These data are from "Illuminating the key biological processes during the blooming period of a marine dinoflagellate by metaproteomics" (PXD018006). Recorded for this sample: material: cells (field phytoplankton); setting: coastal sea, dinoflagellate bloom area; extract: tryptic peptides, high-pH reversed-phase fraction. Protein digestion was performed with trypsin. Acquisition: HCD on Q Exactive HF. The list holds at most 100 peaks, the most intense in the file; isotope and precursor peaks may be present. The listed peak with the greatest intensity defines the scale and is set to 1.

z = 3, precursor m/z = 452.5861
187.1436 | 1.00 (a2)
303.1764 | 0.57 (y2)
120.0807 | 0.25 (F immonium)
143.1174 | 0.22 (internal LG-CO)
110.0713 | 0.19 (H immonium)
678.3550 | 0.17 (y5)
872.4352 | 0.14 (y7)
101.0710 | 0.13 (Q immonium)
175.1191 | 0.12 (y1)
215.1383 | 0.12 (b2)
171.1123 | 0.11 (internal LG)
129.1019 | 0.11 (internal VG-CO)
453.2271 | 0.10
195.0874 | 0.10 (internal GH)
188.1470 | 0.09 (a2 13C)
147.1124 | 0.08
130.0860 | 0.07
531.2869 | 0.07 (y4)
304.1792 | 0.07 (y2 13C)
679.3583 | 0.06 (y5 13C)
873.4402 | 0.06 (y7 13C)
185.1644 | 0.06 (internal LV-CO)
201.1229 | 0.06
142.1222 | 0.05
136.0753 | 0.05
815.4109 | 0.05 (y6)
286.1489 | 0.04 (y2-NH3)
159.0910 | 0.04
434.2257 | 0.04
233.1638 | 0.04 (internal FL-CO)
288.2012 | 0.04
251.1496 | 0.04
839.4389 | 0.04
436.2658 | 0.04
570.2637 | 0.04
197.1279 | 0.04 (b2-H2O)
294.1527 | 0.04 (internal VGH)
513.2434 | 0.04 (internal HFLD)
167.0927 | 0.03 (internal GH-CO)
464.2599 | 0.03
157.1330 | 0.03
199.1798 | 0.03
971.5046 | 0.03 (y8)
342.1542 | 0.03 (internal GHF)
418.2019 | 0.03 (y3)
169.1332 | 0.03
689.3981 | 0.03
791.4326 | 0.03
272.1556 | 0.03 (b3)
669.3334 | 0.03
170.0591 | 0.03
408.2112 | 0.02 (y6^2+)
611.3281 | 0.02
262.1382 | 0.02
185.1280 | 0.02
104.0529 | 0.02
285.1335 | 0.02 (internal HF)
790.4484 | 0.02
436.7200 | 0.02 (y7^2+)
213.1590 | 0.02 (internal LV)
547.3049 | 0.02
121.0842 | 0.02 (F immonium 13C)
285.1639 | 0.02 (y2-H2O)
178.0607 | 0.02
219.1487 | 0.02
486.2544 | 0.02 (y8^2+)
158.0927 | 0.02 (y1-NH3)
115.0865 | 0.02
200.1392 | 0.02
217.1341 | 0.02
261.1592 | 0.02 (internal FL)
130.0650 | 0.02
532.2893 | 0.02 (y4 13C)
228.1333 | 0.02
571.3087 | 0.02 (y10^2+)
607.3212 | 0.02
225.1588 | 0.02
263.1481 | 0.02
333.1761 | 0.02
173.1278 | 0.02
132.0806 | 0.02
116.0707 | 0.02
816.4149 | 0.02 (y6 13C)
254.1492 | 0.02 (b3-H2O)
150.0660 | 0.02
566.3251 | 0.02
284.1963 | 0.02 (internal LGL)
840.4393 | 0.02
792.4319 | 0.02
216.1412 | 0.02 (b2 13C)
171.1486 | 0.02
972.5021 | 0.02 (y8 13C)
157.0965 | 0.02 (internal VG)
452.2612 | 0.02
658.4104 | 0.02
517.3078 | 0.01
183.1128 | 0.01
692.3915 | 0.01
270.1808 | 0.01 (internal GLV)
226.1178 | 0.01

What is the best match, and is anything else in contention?
1. TLGLVGHFLDQR: 0.99